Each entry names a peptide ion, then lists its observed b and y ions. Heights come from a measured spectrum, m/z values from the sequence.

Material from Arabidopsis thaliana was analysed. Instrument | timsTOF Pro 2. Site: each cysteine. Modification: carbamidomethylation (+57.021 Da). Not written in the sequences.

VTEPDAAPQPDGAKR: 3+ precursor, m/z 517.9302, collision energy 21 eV
611.8124(91.8) y12++
643.3522(68.0) y6
676.3337(77.1) y13++
684.3199(55.8) b7
726.8575(86.9) y14++
771.4108(100.0) y7
868.4636(20.5) y8
939.5007(78.7) y9
1010.5378(25.4) y10

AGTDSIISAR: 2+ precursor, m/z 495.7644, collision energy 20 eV
333.1881(86.9) y3
432.1725(100.0) b5
446.2722(96.1) y4
545.2566(36.2) b6
559.3562(88.5) y5
646.3882(59.2) y6
658.3406(59.2) b7
761.4152(63.1) y7
862.4629(47.7) y8
919.4843(19.2) y9

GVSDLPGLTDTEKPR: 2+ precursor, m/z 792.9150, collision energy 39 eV
359.1561(100.0) b4
400.2667(64.7) y3
472.2402(73.4) b5
569.2930(74.1) b6
630.3569(72.7) y5
739.3985(41.7) b8
840.4462(77.7) b9
846.4316(43.2) y7
959.5156(16.6) y8
1016.5371(36.7) y9
1113.5898(66.9) y10
1185.5634(41.0) b12